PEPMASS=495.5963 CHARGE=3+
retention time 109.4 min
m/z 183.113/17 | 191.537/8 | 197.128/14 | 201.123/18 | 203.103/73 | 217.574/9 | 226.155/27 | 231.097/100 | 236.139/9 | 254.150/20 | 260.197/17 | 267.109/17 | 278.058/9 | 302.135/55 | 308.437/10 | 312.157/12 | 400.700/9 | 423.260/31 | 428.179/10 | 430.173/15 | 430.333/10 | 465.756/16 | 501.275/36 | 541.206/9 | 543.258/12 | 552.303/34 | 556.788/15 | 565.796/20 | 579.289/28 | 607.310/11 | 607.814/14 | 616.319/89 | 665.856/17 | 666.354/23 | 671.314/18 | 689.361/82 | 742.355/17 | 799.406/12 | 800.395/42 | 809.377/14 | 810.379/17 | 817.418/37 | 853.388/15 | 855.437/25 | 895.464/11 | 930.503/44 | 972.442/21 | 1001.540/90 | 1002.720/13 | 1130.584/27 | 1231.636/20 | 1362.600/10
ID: GPVTEALQHEYLK
Confidence: 0.99
Mods: none
Molecular formula: C67H105N17O21
Calculated mass: 1483.7671 Da
Precursor mass error: -0.0 ppm
Intensity explained: 80%
Bonds covered: 10 of 12
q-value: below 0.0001
Protein's organism: Chlorobaculum tepidum
What each peak is:
m/z 183.113/17 [internal VT-H2O] | 191.537/8 [?] | 197.128/14 [internal PV] | 201.123/18 [internal VT] | 203.103/73 [internal TE-CO] | 217.574/9 [?] | 226.155/27 [a3] | 231.097/100 [internal TE] | 236.139/9 [b3-H2O] | 254.150/20 [b3] | 260.197/17 [y2] | 267.109/17 [internal HE] | 278.058/9 [?] | 302.135/55 [internal TEA] | 308.437/10 [?] | 312.157/12 [?] | 400.700/9 [y6-NH3 2+] | 423.260/31 [y3] | 428.179/10 [?] | 430.173/15 [internal HEY] | 430.333/10 [?] | 465.756/16 [y7 2+] | 501.275/36 [y8 2+] | 541.206/9 [?] | 543.258/12 [internal HEYL] | 552.303/34 [y4] | 556.788/15 [y9-H2O 2+] | 565.796/20 [y9 2+] | 579.289/28 [?] | 607.310/11 [y10-H2O 2+] | 607.814/14 [y10-H2O 2+ isotope] | 616.319/89 [y10 2+] | 665.856/17 [y11 2+] | 666.354/23 [y11 2+ isotope] | 671.314/18 [?] | 689.361/82 [y5] | 742.355/17 [?] | 799.406/12 [y6-H2O] | 800.395/42 [y6-NH3] | 809.377/14 [?] | 810.379/17 [?] | 817.418/37 [y6] | 853.388/15 [?] | 855.437/25 [?] | 895.464/11 [?] | 930.503/44 [y7] | 972.442/21 [?] | 1001.540/90 [y8] | 1002.720/13 [?] | 1130.584/27 [y9] | 1231.636/20 [y10] | 1362.600/10 [?]

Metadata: Taxonomy: Chlorobaculum tepidum TLS. Sample details: material: whole cell lysate; time: 40 hours post incubation. The peptides come from proteins digested with trypsin. Fragmented using HCD.